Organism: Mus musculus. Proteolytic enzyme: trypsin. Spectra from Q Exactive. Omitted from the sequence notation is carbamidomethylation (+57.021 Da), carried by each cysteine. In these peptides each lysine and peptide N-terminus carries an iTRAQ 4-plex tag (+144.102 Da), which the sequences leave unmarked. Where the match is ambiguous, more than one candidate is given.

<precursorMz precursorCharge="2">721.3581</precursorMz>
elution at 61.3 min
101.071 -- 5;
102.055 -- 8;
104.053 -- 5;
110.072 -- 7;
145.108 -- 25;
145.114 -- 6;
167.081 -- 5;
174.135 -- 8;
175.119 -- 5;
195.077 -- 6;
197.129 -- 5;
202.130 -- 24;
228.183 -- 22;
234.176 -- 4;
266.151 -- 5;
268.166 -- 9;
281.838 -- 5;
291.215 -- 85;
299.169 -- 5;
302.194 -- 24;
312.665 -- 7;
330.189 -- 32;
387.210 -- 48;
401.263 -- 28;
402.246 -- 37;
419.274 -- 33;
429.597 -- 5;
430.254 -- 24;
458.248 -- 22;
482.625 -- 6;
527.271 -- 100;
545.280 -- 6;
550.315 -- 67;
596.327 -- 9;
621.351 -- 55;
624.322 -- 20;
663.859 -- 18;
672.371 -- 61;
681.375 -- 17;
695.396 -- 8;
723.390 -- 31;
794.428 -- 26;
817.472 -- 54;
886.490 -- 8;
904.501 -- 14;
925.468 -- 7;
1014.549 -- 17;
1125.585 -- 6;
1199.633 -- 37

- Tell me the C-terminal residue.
  Lysine, symbol K.

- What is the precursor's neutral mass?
  1440.702 Da, from (m/z − 1.00728) × 2.

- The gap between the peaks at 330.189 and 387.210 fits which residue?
  Between the peaks lies a gap of 57.021, matching glycine (G), for which the residue mass is 57.021.

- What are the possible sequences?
  * GQGAS(ph)PVAMQK [99%]

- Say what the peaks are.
  m/z 291.22: y1 +K
m/z 419.27: y2 +Q
m/z 550.32: y3 +M
m/z 621.35: y4 +A
m/z 817.47: y6 +PV
m/z 202.13: b1 +G
m/z 330.19: b2 +Q
m/z 387.21: b3 +G
m/z 458.25: b4 +A
m/z 401.26: y2-H2O
m/z 402.25: y2-NH3
m/z 886.49: y7-H3PO4
m/z 1014.55: y9-H3PO4
m/z 527.27: b5-H3PO4
m/z 624.32: b6-H3PO4
m/z 723.39: b7-H3PO4
m/z 794.43: b8-H3PO4
m/z 925.47: b9-H3PO4
m/z 174.14: a1
m/z 302.19: a2
m/z 430.25: a4
m/z 672.37: parent-H3PO4^2
m/z 197.13: internal-PV
m/z 268.17: internal-PVA
m/z 101.07: Imm-Q
m/z 104.05: Imm-M
m/z 145.11: intact tag

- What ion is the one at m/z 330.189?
  The peak at m/z 330.189 belongs to b2, i.e. the first 2 residues (GQ), charge 1+.